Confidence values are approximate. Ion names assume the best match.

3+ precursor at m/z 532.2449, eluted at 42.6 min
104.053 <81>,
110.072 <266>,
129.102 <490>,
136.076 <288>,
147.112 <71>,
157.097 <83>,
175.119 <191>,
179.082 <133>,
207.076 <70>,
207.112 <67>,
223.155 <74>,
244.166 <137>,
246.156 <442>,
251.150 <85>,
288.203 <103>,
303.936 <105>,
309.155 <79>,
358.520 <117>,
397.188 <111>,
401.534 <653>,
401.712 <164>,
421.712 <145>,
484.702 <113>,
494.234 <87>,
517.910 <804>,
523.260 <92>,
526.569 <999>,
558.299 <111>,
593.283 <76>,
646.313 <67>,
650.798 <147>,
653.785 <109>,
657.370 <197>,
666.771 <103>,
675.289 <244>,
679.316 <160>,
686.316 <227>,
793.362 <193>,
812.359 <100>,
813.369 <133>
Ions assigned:
ion	m/z
y1+	175.12
y2+	246.16
y6+	646.31
y7++	401.71
y10+++	401.53
b1+	207.08
b11++	675.29
y10-NH3++	593.28
y11-NH3++	650.80
y12-NH3++	686.32
b11-NH3++	666.77
a1+	179.08
parent-NH3+++	526.57
imm(Y)	136.08
Candidates:
#1 (+43.01)-YADERDRAEAEAR [low, 40%]

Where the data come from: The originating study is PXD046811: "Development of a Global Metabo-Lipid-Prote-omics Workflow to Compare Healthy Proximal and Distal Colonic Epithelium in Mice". The sample derives from Mus musculus. Recorded for this sample: genotype: wild type; health: healthy. The digestion used trypsin. Fragmentation was carried out by HCD, with Q Exactive HF-X as the instrument.